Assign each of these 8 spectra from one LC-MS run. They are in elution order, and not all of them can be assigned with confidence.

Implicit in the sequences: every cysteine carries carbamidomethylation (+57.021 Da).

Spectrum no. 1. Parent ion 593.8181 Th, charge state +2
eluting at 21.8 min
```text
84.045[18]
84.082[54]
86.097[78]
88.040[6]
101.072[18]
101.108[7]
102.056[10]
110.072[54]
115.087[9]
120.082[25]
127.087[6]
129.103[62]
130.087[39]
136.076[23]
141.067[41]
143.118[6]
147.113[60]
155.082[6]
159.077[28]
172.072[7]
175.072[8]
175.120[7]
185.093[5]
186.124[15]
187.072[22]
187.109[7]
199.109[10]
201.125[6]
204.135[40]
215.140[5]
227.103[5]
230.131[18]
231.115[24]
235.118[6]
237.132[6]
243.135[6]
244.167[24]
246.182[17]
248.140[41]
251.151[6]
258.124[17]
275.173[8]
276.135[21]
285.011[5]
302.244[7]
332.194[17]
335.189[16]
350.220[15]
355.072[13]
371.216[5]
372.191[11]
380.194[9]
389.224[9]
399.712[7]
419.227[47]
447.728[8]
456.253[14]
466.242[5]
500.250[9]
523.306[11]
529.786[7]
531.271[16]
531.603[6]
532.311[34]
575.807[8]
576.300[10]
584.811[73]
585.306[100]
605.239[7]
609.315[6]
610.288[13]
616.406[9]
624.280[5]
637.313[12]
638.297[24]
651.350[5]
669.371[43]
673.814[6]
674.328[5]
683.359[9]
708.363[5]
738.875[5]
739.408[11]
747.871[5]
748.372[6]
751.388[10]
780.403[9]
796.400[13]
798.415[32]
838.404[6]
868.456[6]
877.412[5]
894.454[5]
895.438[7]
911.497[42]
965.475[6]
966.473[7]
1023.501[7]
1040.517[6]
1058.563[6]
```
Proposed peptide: QFLEHLSGAGK (very strong, 99%)
Fragment assignments: 84.045 is imm E-H2O, 84.082 is imm K-NH3, 86.097 is imm L/I, 101.072 is a1, 101.108 is imm K, 102.056 is imm E, 110.072 is imm H, 120.082 is imm F, 129.103 is y1-H2O, 130.087 is y1-NH3, 147.113 is y1, 186.124 is y2-H2O, 187.109 is y2-NH3, 201.125 is internal LS, 204.135 is y2, 215.140 is internal LE-CO, 243.135 is internal LE, 248.140 is a2, 251.151 is internal HL, 258.124 is b2-H2O, 275.173 is y3, 276.135 is b2, 332.194 is y4, 335.189 is y7²⁺, 372.191 is b3-NH3, 380.194 is internal LEH, 389.224 is b3, 399.712 is y8²⁺, 419.227 is y5, 447.728 is b8-H2O²⁺, 456.253 is y9²⁺, 500.250 is b4-H2O, 529.786 is y10²⁺, 532.311 is y6, 584.811 is parent-H2O²⁺, 585.306 is parent-NH3²⁺, 637.313 is b5-H2O, 638.297 is b5-NH3, 669.371 is y7, 751.388 is b6-NH3, 780.403 is y8-H2O, 798.415 is y8, 894.454 is b8-H2O, 895.438 is b8-NH3, 911.497 is y9, 966.473 is b9-NH3, 1023.501 is b10-NH3, 1040.517 is b10, 1058.563 is y10

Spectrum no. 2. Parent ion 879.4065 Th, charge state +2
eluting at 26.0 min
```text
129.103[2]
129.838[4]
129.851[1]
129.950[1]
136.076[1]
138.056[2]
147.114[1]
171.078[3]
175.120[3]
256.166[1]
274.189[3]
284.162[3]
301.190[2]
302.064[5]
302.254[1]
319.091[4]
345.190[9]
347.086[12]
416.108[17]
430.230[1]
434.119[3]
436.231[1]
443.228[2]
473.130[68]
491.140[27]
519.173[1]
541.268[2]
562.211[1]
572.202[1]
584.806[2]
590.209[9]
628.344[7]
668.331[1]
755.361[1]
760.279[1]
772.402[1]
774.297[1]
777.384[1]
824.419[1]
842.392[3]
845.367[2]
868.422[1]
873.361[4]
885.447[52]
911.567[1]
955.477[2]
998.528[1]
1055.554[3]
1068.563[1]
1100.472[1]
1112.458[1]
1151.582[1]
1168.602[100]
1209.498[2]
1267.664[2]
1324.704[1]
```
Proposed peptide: AINHIMEDLDTNEDK (weak, 60%) / something else (weak, 40%)
Fragment assignments: 129.103 is y1-H2O, 147.114 is y1, 436.231 is b4, 1209.498 is y10

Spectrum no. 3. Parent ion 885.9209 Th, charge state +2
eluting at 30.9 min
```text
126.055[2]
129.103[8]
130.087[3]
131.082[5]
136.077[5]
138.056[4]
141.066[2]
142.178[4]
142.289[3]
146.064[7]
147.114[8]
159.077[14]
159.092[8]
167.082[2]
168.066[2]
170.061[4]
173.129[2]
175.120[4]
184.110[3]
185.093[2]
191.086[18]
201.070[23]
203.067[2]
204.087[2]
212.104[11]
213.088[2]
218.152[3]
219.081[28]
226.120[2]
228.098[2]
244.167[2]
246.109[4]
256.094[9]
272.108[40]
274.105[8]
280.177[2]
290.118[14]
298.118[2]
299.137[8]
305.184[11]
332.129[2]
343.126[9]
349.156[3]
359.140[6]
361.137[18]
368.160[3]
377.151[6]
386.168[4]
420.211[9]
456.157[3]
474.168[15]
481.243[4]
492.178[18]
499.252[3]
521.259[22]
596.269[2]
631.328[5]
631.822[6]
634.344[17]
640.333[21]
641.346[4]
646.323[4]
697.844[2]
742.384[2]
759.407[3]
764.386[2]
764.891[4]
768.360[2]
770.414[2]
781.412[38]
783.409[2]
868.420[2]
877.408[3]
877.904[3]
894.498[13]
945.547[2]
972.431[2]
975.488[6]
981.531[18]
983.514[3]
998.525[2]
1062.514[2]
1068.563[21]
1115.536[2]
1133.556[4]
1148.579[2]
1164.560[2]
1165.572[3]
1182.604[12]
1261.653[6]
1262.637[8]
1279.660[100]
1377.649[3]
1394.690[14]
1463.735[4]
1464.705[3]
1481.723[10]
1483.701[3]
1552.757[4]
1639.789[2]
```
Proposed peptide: MSASDPNSSIFLTDSAK (very strong, 99%)
Fragment assignments: 129.103 is y1-H2O, 130.087 is y1-NH3, 131.082 is internal SA-CO, 141.066 is internal SA-H2O, 147.114 is y1, 159.077 is internal SA, 184.110 is internal PN-CO, 185.093 is internal DP-CO, 191.086 is a2, 201.070 is b2-H2O, 203.067 is internal SD, 212.104 is internal PN, 213.088 is internal DP, 218.152 is y2, 219.081 is b2, 228.098 is internal SAS-H2O, 246.109 is internal SAS, 256.094 is internal ASD-H2O, 272.108 is b3-H2O, 274.105 is internal ASD, 290.118 is b3, 299.137 is internal PNS, 305.184 is y3, 349.156 is a4, 359.140 is b4-H2O, 361.137 is internal SASD, 377.151 is b4, 386.168 is internal PNSS, 420.211 is y4, 474.168 is b5-H2O, 492.178 is b5, 499.252 is internal PNSSI, 521.259 is y5, 631.328 is y12-H2O²⁺, 631.822 is y12-NH3²⁺, 634.344 is y6, 640.333 is y12²⁺, 646.323 is internal PNSSIF, 697.844 is y13²⁺, 764.386 is y7-NH3, 781.412 is y7, 877.408 is parent-NH3²⁺, 877.904 is parent-NH3²⁺ isotope, 894.498 is y8, 981.531 is y9, 1068.563 is y10, 1165.572 is y11-NH3, 1182.604 is y11, 1261.653 is y12-H2O, 1262.637 is y12-NH3, 1279.660 is y12, 1377.649 is y13-NH3, 1394.690 is y13, 1464.705 is y14-NH3, 1481.723 is y14, 1552.757 is y15, 1639.789 is y16

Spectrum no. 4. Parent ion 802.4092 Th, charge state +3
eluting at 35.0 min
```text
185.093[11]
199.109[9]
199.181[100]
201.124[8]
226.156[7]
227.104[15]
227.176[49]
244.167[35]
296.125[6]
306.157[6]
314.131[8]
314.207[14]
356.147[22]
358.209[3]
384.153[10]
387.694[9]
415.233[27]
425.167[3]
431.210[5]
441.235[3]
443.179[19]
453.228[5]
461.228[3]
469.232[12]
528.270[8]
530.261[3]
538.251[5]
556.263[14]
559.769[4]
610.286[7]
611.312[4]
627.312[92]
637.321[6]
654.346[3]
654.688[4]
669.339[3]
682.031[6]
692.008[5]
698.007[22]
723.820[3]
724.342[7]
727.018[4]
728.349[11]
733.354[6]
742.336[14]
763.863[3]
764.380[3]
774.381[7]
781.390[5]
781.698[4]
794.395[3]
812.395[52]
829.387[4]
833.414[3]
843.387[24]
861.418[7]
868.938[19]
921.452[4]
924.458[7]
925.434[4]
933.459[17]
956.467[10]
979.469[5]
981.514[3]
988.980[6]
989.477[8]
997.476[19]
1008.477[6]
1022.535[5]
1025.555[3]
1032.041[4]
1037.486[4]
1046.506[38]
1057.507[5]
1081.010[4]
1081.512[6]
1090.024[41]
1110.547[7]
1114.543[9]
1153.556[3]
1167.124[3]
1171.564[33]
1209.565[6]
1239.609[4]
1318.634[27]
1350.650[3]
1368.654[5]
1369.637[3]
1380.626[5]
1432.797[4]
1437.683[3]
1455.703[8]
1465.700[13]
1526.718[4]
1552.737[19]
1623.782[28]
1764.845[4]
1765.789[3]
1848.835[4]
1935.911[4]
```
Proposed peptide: LISPEELPAHFGGTLTDPDGNPK (very strong, 99%)
Fragment assignments: 185.093 is internal SP, 199.109 is internal PE-CO, 199.181 is a2, 201.124 is internal IS, 226.156 is y2-H2O, 227.104 is internal PE, 227.176 is b2, 244.167 is y2, 306.157 is internal PAH, 314.207 is b3, 356.147 is internal PEE, 358.209 is y3, 384.153 is internal PDGN, 415.233 is y4, 443.179 is internal SPEE, 453.228 is internal PAHF, 469.232 is internal PEEL, 530.261 is y5, 610.286 is y6-NH3, 627.312 is y6, 637.321 is internal PEELPA, 669.339 is b6, 698.007 is y20³⁺, 727.018 is y21³⁺, 728.349 is y14²⁺, 742.336 is y7, 763.863 is y15²⁺, 812.395 is y16²⁺, 843.387 is y8, 868.938 is y17²⁺, 924.458 is y18-H2O²⁺, 933.459 is y18²⁺, 956.467 is y9, 988.980 is y19-H2O²⁺, 989.477 is y19-NH3²⁺, 1046.506 is y20²⁺, 1057.507 is y10, 1081.010 is y21-H2O²⁺, 1081.512 is y21-H2O²⁺ isotope, 1090.024 is y21²⁺, 1114.543 is y11, 1153.556 is y12-H2O, 1171.564 is y12, 1318.634 is y13, 1437.683 is y14-H2O, 1455.703 is y14, 1526.718 is y15, 1623.782 is y16

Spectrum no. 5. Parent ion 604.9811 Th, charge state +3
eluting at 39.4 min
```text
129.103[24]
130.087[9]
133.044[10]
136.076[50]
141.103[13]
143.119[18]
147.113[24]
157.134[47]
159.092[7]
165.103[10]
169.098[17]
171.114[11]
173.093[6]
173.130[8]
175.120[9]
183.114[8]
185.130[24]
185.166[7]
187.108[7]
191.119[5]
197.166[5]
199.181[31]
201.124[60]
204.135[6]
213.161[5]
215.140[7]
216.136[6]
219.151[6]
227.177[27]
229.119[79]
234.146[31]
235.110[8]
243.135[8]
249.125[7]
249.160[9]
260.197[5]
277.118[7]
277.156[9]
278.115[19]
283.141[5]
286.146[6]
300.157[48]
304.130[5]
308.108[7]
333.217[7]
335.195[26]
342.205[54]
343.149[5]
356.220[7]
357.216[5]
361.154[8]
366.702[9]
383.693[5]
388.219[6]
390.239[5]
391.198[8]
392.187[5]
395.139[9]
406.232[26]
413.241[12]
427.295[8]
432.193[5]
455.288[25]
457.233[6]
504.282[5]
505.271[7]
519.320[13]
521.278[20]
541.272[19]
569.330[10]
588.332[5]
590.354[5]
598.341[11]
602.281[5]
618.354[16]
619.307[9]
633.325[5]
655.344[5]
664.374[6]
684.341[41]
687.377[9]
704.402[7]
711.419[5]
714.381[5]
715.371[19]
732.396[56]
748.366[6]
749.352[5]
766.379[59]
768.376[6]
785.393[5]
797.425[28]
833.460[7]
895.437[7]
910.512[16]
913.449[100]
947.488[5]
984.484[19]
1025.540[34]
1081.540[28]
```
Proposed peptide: VELLYNPAFCSLATSK (very strong, 99%)
Fragment assignments: 129.103 is y1-H2O, 130.087 is y1-NH3, 133.044 is imm C(cam), 136.076 is imm Y, 141.103 is internal PA-CO, 147.113 is y1, 157.134 is internal LA-CO, 169.098 is internal PA, 173.093 is internal AT, 185.130 is internal LA, 199.181 is internal LL-CO, 201.124 is a2, 215.140 is internal EL-CO, 216.136 is y2-H2O, 227.177 is internal LL, 229.119 is b2, 234.146 is y2, 243.135 is internal EL, 249.160 is internal LY-CO, 277.156 is internal LY, 278.115 is internal YN, 283.141 is internal NPA, 308.108 is internal FC, 335.195 is y3, 342.205 is b3, 356.220 is internal ELL, 361.154 is internal CSL, 383.693 is y7²⁺, 388.219 is y4-H2O, 390.239 is internal LLY, 391.198 is internal LYN, 395.139 is internal FCS, 406.232 is y4, 427.295 is a4, 432.193 is internal CSLA, 455.288 is b4, 457.233 is y8²⁺, 504.282 is internal LLYN, 519.320 is y5, 541.272 is y10²⁺, 590.354 is a5, 618.354 is b5, 704.402 is a6, 714.381 is b6-H2O, 715.371 is b6-NH3, 732.396 is b6, 748.366 is y7-H2O, 749.352 is y7-NH3, 766.379 is y7, 895.437 is y8-H2O, 913.449 is y8, 984.484 is y9, 1081.540 is y10

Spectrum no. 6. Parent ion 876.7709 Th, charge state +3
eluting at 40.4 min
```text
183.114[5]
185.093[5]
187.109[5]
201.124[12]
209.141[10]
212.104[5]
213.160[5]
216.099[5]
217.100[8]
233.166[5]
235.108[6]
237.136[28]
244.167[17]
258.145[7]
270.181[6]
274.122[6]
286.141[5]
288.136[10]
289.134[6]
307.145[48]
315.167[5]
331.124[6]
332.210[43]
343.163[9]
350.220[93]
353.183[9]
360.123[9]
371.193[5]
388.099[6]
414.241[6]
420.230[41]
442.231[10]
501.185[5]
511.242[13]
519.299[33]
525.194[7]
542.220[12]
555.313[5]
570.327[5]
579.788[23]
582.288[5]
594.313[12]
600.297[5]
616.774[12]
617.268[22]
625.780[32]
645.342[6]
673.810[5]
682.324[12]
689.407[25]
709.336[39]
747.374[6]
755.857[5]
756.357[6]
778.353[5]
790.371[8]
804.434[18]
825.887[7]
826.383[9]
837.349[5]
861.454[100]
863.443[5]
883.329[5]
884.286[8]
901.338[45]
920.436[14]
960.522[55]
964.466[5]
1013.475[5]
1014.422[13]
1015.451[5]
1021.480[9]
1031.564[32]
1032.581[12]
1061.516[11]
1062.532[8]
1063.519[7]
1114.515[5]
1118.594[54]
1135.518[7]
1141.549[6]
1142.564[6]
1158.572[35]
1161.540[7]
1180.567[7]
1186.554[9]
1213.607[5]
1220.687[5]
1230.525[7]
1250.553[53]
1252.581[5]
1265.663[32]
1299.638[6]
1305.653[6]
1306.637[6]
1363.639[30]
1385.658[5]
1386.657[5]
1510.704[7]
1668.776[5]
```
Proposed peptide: HVIPM(+15.99)DPNTNDLFSAVGDGIVLCK (very strong, 99%)
Fragment assignments: 209.141 is a2, 212.104 is internal PN, 213.160 is internal VI, 216.099 is internal NT, 217.100 is internal FS-H2O, 235.108 is internal FS, 237.136 is b2, 258.145 is internal SAV, 270.181 is internal GIV, 274.122 is internal LC, 286.141 is internal DGI, 289.134 is y2-H2O, 307.145 is y2, 315.167 is internal SAVG, 331.124 is internal TND, 332.210 is b3-H2O, 343.163 is internal NDL, 350.220 is b3, 360.123 is internal PM(+15.99)D, 420.230 is y3, 511.242 is b9²⁺, 519.299 is y4, 542.220 is internal PNTND, 594.313 is b5, 616.774 is b11-H2O²⁺, 617.268 is b11-NH3²⁺, 625.780 is b11²⁺, 645.342 is b6-CH4SO, 673.810 is b12-NH3²⁺, 682.324 is b12²⁺, 689.407 is y6, 709.336 is b6, 755.857 is b13²⁺, 756.357 is b13²⁺ isotope, 790.371 is b14-H2O²⁺, 804.434 is y7, 825.887 is b15-H2O²⁺, 826.383 is b15-NH3²⁺, 861.454 is y8, 920.436 is b8, 960.522 is y9, 1021.480 is b9, 1031.564 is y10, 1118.594 is y11, 1135.518 is b10, 1186.554 is b11-CH4SO, 1250.553 is b11, 1265.663 is y12, 1299.638 is b12-CH4SO, 1363.639 is b12, 1510.704 is b13, 1668.776 is b15

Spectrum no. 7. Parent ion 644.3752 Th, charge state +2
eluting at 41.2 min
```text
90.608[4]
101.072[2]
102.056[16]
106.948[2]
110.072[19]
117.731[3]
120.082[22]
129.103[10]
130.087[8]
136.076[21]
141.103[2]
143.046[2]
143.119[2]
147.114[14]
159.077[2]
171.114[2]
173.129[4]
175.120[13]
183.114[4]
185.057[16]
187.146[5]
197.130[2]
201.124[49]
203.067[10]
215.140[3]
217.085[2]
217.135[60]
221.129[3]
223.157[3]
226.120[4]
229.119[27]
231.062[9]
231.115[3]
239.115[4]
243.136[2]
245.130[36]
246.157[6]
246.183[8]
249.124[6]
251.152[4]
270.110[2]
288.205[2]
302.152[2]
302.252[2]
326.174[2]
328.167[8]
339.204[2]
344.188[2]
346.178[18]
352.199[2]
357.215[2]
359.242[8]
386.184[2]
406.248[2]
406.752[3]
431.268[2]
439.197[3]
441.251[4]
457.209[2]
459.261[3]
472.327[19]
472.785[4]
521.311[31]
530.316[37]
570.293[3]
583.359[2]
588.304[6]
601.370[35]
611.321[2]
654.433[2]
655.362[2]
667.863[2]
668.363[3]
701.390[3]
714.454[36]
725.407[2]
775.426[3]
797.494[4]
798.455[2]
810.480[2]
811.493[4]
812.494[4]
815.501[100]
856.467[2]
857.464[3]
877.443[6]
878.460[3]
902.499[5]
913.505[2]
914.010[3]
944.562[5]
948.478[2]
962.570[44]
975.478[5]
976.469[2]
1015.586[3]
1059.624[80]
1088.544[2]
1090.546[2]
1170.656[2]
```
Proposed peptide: VEPFTLEILAR (very strong, 99%)
Fragment assignments: 102.056 is imm E, 120.082 is imm F, 175.120 is y1, 187.146 is internal TL-CO, 197.130 is internal TL-H2O, 201.124 is a2, 215.140 is internal TL, 217.135 is internal PF-CO, 221.129 is internal FT-CO, 229.119 is b2, 231.115 is internal FT-H2O, 243.136 is internal LE, 245.130 is internal PF, 246.157 is y2, 249.124 is internal FT, 326.174 is b3, 328.167 is internal PFT-H2O, 346.178 is internal PFT, 359.242 is y3, 459.261 is internal PFTL, 472.327 is y4, 472.785 is y8-H2O²⁺, 521.311 is y9-H2O²⁺, 530.316 is y9²⁺, 583.359 is y5-H2O, 588.304 is internal PFTLE, 601.370 is y5, 701.390 is internal PFTLEI, 714.454 is y6, 797.494 is y7-H2O, 815.501 is y7, 944.562 is y8-H2O, 962.570 is y8, 1059.624 is y9, 1170.656 is y10-H2O

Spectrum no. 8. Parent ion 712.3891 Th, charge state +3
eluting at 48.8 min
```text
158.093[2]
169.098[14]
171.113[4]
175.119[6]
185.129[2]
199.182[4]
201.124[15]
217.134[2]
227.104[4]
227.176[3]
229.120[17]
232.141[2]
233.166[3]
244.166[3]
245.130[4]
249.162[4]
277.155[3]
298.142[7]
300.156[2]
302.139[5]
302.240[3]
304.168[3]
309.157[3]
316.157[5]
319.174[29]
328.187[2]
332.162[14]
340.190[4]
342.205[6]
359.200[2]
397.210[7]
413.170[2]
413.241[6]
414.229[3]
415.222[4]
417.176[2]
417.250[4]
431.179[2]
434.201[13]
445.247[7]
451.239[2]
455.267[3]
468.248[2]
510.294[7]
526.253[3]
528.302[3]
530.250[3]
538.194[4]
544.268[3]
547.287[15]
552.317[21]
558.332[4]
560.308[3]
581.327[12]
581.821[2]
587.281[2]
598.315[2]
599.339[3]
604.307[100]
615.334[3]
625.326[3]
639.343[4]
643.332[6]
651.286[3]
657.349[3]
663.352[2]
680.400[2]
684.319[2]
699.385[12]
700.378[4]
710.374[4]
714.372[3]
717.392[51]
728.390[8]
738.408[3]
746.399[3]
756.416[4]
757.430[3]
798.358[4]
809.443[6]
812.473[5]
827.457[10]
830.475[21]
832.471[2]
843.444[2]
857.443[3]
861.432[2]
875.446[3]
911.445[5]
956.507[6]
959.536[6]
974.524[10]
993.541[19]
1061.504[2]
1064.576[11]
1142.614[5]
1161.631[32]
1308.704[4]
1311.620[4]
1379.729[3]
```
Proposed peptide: VESVDLLAFPAYLLGIDSGR (very strong, 99%)
Fragment assignments: 158.093 is y1-NH3, 169.098 is internal PA, 171.113 is internal LG, 175.119 is y1, 185.129 is internal LA, 199.182 is internal LL-CO, 201.124 is a2, 217.134 is internal FP-CO, 227.176 is internal LL, 229.120 is b2, 232.141 is y2, 245.130 is internal FP, 249.162 is internal YL-CO, 277.155 is internal YL, 298.142 is b3-H2O, 319.174 is y3, 328.187 is internal VDL, 332.162 is internal PAY, 342.205 is internal DLL, 359.200 is y7²⁺, 397.210 is b4-H2O, 413.241 is internal DLLA, 415.222 is b4, 417.176 is y4-NH3, 431.179 is internal ESVD, 434.201 is y4, 445.247 is internal PAYL, 530.250 is b5, 547.287 is y5, 558.332 is internal PAYLL, 587.281 is y6-NH3, 604.307 is y6, 615.334 is a6, 625.326 is b6-H2O, 643.332 is b6, 699.385 is y7-H2O, 717.392 is y7, 738.408 is b7-H2O, 756.416 is b7, 809.443 is b8-H2O, 812.473 is y8-H2O, 827.457 is b8, 830.475 is y8, 956.507 is b9-H2O, 974.524 is b9, 993.541 is y9, 1064.576 is y10, 1142.614 is b11, 1161.631 is y11, 1308.704 is y12, 1379.729 is y13

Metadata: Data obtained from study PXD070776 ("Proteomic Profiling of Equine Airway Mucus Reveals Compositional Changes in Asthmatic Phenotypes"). Sample source (organism): Equus caballus. Alcian Blue precipitation of mucus from cell-free BALF, resolubilisation, dialysis, FASP with Lys-C/trypsin digestion, C18 StageTip desalting; nano-LC (PepMap C18, 50 cm) on Q Exactive HF, data-dependent top-15, label-free quantification. Conditions of this sample: material: airway mucus from bronchoalveolar lavage fluid; extract: Alcian Blue precipitated mucus pellet, FASP tryptic digest. The protein sample was treated with trypsin for digestion. Measured on Q Exactive HF (HCD).